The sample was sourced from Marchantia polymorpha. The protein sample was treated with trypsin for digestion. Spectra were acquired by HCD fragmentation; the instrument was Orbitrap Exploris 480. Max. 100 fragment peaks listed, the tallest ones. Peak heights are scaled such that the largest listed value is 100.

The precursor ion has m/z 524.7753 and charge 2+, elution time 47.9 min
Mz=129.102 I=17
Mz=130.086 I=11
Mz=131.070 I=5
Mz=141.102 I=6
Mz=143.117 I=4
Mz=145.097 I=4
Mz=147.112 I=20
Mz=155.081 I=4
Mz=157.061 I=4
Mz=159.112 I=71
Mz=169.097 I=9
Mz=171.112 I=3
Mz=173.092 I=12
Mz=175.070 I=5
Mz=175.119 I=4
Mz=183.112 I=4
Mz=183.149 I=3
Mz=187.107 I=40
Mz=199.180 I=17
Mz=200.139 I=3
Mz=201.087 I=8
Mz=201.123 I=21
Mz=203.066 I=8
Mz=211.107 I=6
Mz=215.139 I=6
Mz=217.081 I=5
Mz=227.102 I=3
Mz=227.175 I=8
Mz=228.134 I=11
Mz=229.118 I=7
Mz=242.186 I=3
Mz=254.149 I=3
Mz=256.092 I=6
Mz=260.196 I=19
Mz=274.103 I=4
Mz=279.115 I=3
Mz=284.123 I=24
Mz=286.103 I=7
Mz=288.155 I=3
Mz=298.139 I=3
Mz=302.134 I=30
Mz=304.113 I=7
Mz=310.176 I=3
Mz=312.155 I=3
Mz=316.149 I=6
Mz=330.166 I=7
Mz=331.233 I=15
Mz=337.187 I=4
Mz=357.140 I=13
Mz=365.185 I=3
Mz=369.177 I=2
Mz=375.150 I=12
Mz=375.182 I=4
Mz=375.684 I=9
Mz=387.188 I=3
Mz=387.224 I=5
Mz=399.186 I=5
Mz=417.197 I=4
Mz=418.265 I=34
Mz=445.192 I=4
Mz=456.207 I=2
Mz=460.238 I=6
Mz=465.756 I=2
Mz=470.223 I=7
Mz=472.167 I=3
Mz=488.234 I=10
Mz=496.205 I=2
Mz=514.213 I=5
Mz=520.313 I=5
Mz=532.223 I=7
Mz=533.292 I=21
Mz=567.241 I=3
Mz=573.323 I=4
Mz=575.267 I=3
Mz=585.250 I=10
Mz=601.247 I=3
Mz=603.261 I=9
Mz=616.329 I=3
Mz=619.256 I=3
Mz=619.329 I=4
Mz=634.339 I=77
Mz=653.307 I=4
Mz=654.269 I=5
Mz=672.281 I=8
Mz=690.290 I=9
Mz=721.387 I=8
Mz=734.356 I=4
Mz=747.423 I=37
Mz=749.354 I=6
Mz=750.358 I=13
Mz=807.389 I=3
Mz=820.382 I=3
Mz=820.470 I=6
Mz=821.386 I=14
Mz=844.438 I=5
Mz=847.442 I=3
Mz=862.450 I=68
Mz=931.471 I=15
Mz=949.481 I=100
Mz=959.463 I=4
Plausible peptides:
1. VSDITDSALK (0.90)
Mods: none
Chemical formula: C44H77N11O18
Theoretical neutral mass: 1047.5448 Da
Mass error: -8.3 ppm
Intensity explained: 68%
Observed mass: 1047.536 Da
Marked peaks: {"147.112": "y1", "260.196": "y2", "331.233": "y3", "418.265": "y4", "533.292": "y5", "634.339": "y6", "747.423": "y7", "862.450": "y8", "949.481": "y9", "187.107": "b2", "302.134": "b3", "129.102": "y1-H2O", "130.086": "y1-NH3", "242.186": "y2-H2O", "616.329": "y6-H2O", "844.438": "y8-H2O", "931.471": "y9-H2O", "169.097": "b2-H2O", "284.123": "b3-H2O", "159.112": "a2", "175.070": "int SD-CO", "201.123": "int DI-CO", "203.066": "int SD", "215.139": "int IT", "217.081": "int TD", "229.118": "int DI", "256.092": "int DSA-H2O", "274.103": "int DSA", "286.103": "int TDS-H2O", "298.139": "int SDI-H2O", "304.113": "int TDS", "312.155": "int DIT-H2O", "316.149": "int SDI", "330.166": "int DIT", "375.150": "int TDSA", "387.188": "int DSAL", "417.197": "int SDIT", "445.192": "int DITD"}